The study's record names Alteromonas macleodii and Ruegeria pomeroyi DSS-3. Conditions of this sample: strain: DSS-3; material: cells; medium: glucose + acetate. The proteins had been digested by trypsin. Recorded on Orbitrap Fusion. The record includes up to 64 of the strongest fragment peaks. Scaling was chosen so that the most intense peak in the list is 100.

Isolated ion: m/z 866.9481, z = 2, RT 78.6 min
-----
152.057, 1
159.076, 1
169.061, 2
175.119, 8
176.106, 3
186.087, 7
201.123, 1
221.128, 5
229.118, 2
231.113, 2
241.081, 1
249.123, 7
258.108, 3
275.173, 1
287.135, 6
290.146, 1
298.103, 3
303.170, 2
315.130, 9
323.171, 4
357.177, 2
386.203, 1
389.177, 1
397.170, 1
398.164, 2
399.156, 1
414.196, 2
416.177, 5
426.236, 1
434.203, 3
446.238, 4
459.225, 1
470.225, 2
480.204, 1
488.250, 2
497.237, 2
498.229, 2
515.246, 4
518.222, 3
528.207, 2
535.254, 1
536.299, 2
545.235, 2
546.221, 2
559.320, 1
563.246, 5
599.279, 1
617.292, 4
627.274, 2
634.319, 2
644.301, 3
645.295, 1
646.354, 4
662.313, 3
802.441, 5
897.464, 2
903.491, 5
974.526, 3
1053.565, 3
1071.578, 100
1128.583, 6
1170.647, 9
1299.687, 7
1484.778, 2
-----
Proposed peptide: FTGQEVPATGVSIGVDR, firm, 99%
Molecular formula: C75H121N21O26
From protein: Histidine--tRNA ligase (hisS, Q5LVN3)
Protein positions: 348-364
Species: Ruegeria pomeroyi
Order not shown by the fragments: F1-T2, G3-Q4, G10-V11, G14-V15
Labelled peaks: 159.076: internal TG; 175.119: y1; 186.087: internal GQ; 201.123: internal SI; 221.128: a2; 229.118: internal EV; 231.113: b2-H2O; 249.123: b2; 258.108: internal QE; 287.135: internal TGQ; 290.146: y2; 315.130: internal GQE; 357.177: internal QEV; 414.196: internal GQEV; 416.177: internal TGQE; 426.236: internal PATGV; 434.203: b4; 446.238: y4; 535.254: a5; 545.235: b5-H2O; 546.221: b5-NH3; 559.320: y5; 563.246: b5; 634.319: a6; 644.301: b6-H2O; 646.354: y6; 662.313: b6; 802.441: y8; 903.491: y9; 974.526: y10; 1053.565: y11-H2O; 1071.578: y11; 1170.647: y12; 1299.687: y13; 1484.778: y15